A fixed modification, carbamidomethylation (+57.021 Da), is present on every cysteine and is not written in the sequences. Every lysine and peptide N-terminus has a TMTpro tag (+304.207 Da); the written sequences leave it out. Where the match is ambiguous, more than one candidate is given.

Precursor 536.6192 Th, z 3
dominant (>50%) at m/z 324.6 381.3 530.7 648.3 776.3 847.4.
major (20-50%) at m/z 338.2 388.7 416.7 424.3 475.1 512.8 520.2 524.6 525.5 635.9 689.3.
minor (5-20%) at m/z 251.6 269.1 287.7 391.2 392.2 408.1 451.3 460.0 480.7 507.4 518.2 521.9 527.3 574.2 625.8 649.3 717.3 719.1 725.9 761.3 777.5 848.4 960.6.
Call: SQQLASDVHYR
Probability correct: 0.99
Other candidates: n/a
Chemical formula: C63[13C]7H111N19[15N]2O22; Calculated monoisotopic mass: 1606.8388 Da; Intensity explained: 77%; Bonds covered: 10 of 10; Source protein: Nebulin-related-anchoring protein (NRAP, Q86VF7); Observed mass: 1606.836 Da; Order not fixed by the main ion series: none
Labelled peaks:
y2	338.2
y3	475.1
y4	574.2
y4²⁺	287.7
y5	689.3
y6	776.3
y6²⁺	388.7
y7	847.4
y7²⁺	424.3
y8²⁺	480.7
b1	392.2
b2	520.2
b3	648.3
b3²⁺	324.6
b4	761.3
b4²⁺	381.3
b5²⁺	416.7
b7²⁺	518.2
b9²⁺	635.9
b10²⁺	717.3
b6-H2O²⁺	451.3
p-H2O³⁺	530.7
b3 M+1	649.3
y6 M+1	777.5
y7 M+1	848.4

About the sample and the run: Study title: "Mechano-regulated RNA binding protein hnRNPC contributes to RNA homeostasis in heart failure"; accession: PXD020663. Material from Homo sapiens was analysed. The peptides result from digestion with trypsin. MS/MS on Orbitrap Fusion Lumos, fragmentation by CID. MS2 resolution: low (0.5 m/z tolerance).